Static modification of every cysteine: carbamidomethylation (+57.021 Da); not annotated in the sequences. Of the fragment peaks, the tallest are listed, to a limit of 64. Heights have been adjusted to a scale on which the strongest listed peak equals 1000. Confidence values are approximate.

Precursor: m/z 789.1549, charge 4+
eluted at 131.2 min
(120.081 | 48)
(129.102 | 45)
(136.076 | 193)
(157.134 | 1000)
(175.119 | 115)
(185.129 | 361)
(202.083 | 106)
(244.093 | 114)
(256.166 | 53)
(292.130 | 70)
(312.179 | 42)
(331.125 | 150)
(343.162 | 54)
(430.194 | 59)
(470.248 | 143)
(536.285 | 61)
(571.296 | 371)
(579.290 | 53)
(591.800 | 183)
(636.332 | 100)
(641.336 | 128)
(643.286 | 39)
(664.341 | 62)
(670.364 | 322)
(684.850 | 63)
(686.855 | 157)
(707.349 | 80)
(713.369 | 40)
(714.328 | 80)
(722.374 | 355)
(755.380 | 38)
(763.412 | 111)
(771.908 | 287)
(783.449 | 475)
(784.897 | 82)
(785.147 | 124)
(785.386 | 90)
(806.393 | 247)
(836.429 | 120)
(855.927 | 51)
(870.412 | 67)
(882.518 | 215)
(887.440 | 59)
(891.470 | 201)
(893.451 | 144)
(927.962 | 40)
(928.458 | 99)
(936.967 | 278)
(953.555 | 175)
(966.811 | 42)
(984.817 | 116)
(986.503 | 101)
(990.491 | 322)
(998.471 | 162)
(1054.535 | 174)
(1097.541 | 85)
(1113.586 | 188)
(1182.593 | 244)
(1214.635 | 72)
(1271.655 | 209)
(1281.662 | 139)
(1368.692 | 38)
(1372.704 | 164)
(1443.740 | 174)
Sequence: AIADGVHVQYQVSNEVATGTCAVLVTGTHR
Probability: 0.99
Lower-ranked matches: none in contention
Modifications: only the fixed ones; Formula: C134H217N41O45S; Theoretical neutral mass: 3152.5673 Da; Share of listed intensity explained: 89%; Backbone bonds with an ion: 24 of 29; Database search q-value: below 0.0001; Source protein: Adenosine kinase (692855, Q2F635); Protein positions: 107-136; Species: Bombyx mori; Observed mass: 3152.590 Da; Residues the ladder does not order: A1-I2, D4-H7, G27-T28
Peak identities: 136.076: imm. Y, 157.134: a2, 175.119: y1, 185.129: b2, 202.083: internal-SN, 244.093: internal-NE, 256.166: b3, 292.130: internal-QY, 312.179: y2, 331.125: internal-SNE, 343.162: internal-NEV, 430.194: internal-VSNE, 470.248: y4, 571.296: y5, 591.800: b11²⁺, 636.332: y12²⁺, 641.336: b12²⁺, 664.341: b7, 670.364: y6, 684.850: b13²⁺, 686.855: y13²⁺, 713.369: y14-H2O²⁺, 722.374: y14²⁺, 763.412: b8, 771.908: y15²⁺, 783.449: y7, 784.897: parent-NH3⁴⁺, 785.147: parent-NH3⁴⁺ 13C, 806.393: b15²⁺, 836.429: y16²⁺, 855.927: b16²⁺, 882.518: y8, 891.470: b9, 893.451: y17²⁺, 927.962: y18-H2O²⁺, 936.967: y18²⁺, 953.555: y9, 966.811: y27³⁺, 986.503: y19²⁺, 990.491: y28³⁺, 1054.535: b10, 1113.586: y10, 1182.593: b11, 1214.635: y11, 1271.655: y12, 1281.662: b12, 1368.692: b13, 1372.704: y13, 1443.740: y14

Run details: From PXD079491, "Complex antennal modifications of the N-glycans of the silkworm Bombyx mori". This sample is of Bombyx mori origin. The sample: extract: HILIC glycopeptide enrichment, trypsin in-solution digest. The enzyme used for digestion was trypsin. For these measurements the instrument was Q Exactive HF and fragmentation was done by HCD.